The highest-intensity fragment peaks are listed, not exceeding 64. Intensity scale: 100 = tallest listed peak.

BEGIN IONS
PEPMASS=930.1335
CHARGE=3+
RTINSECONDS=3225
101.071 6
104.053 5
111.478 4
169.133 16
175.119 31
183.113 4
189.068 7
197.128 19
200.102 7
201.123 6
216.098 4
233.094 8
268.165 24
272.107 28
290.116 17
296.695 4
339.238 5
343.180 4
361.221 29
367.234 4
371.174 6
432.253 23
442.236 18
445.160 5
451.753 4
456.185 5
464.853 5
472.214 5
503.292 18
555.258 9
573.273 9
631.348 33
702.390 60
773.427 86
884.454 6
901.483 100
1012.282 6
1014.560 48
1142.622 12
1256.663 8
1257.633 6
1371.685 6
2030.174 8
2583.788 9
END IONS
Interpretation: MGTVTTPVAVATNSSDNQLQAAQAASVR (confidence 99%)
Mods: none
Theoretical neutral mass: 2787.3821 Da
Error: -1.2 ppm
Bond coverage: 14 of 27
Protein match: FecR protein domain-containing protein (HMPREF9195_02280, A0AA87TE38)
Precursor neutral mass: 2787.379 Da
Residues the ladder does not order: M1-G2, V4-S15, S26-V27
Fragment annotation:
ion	m/z
Imm-Q	101.071
Imm-M	104.053
internal-PV-CO	169.133
y1+	175.119
internal-TV-H2O	183.113
b2+	189.068
internal-PV	197.128
internal-QA	200.102
internal-TV	201.123
internal-TN	216.098
internal-PVA	268.165
b3-H2O+	272.107
b3+	290.116
y7-NH3++	343.180
y3+	361.221
internal-PVAV	367.234
b4-H2O+	371.174
y4+	432.253
y9-H2O++	442.236
b5-H2O+	472.214
y5+	503.292
b6-H2O+	573.273
y6+	631.348
y7+	702.390
y8+	773.427
y9-NH3+	884.454
y9+	901.483
y10+	1014.560
y11+	1142.622
y12+	1256.663
y13+	1371.685

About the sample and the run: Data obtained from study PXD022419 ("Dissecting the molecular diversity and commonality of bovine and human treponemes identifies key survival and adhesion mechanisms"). Recorded for this sample: material: cell pellet. The proteins were cleaved with trypsin. For these measurements the instrument was Q Exactive.